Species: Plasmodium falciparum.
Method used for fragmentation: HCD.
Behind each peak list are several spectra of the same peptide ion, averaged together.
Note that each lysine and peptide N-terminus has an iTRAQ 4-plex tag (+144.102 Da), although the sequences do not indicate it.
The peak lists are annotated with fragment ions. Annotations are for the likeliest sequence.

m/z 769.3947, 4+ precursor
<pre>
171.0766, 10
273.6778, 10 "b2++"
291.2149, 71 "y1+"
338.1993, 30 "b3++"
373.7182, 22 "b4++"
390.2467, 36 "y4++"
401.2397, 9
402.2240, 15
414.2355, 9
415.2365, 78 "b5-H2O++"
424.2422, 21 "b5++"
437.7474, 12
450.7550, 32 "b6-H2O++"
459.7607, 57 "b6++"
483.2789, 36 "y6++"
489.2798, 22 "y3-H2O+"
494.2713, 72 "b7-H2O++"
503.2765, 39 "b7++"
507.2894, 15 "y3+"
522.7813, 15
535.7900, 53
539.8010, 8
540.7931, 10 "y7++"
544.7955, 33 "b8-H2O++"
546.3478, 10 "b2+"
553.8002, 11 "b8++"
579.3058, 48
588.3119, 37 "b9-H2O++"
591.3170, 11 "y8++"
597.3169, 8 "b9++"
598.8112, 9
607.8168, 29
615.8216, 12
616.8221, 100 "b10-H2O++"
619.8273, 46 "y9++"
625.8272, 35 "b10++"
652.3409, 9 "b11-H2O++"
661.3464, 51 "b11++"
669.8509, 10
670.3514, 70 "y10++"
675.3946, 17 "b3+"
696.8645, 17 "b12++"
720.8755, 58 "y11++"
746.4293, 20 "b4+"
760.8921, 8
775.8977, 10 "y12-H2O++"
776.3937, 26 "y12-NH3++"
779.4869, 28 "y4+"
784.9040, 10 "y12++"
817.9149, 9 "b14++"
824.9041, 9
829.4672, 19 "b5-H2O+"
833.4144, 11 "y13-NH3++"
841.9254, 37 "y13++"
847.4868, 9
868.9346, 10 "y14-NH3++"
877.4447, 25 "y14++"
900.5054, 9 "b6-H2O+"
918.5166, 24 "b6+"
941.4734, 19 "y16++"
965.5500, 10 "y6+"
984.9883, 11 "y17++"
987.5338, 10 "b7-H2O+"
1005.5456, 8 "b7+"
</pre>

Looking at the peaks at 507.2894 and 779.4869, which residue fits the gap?
The match is lysine (K) with an iTRAQ 4-plex tag: gap 272.1975, residue mass 272.1970.

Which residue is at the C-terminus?
K = lysine.

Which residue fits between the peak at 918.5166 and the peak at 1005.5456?
The separation is 87.0290, consistent with serine (S) at residue mass 87.0320.

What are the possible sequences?
* KEEATASTSGAANQTTGTDADKTDK	0.99

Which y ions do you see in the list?
y1, y3, y4, y6, y7, y8, y9, y10, y11, y12, y13, y14, y16 and y17.

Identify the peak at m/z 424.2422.
The peak at m/z 424.2422 belongs to b5++, i.e. the first 5 residues (KEEAT), charge 2+.

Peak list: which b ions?
b2, b3, b4, b5, b6, b7, b8, b9, b10, b11, b12 and b14.